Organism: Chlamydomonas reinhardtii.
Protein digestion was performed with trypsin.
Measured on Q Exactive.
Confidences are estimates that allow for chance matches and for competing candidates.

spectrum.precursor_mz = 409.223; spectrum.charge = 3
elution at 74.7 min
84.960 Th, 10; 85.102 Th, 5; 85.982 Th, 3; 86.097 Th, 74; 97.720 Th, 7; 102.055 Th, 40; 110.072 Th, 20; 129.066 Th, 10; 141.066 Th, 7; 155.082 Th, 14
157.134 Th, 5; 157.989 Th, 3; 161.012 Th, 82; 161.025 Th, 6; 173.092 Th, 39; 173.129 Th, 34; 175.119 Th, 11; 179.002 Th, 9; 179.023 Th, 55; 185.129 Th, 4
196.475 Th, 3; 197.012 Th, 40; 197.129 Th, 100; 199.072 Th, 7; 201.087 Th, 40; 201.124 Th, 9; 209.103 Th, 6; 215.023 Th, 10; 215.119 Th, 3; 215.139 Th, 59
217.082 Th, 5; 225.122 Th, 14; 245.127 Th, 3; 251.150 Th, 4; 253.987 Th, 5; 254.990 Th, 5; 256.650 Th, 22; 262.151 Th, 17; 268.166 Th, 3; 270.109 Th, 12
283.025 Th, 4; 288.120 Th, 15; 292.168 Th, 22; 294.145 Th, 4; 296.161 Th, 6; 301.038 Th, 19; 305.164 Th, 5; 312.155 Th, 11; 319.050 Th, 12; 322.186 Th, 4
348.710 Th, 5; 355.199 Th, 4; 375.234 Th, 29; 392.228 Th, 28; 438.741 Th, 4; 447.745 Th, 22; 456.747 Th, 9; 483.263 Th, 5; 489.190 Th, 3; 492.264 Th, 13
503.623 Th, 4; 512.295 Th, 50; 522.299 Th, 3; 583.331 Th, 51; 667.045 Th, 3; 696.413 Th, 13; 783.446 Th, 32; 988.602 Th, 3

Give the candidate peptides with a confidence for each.
ELAESLAHLSR (confident)

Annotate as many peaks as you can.
86.097 → immonium L/I
215.139 → a2
583.331 → y5
512.295 → y4
201.087 → int AE
102.055 → a1
173.092 → int AE-CO
173.129 → int SL-CO
783.446 → y7
375.234 → y3
392.228 → y7++
292.168 → y5++
256.650 → y4++
447.745 → y8-H2O++
110.072 → immonium H
262.151 → y2
288.120 → int AES
225.122 → b2-H2O
696.413 → y6
492.264 → y9++
270.109 → int AES-H2O
175.119 → y1
456.747 → y8++
201.124 → int SL
199.072 → int ES-H2O
296.161 → b3-H2O
209.103 → int AH
217.082 → int ES
348.710 → y6++
483.263 → y9-H2O++
157.134 → int LA-CO
322.186 → int LAH
185.129 → int LA
251.150 → int HL
245.127 → y2-NH3

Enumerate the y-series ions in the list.
y1, y2, y3, y4, y5, y6, y7, y8 and y9.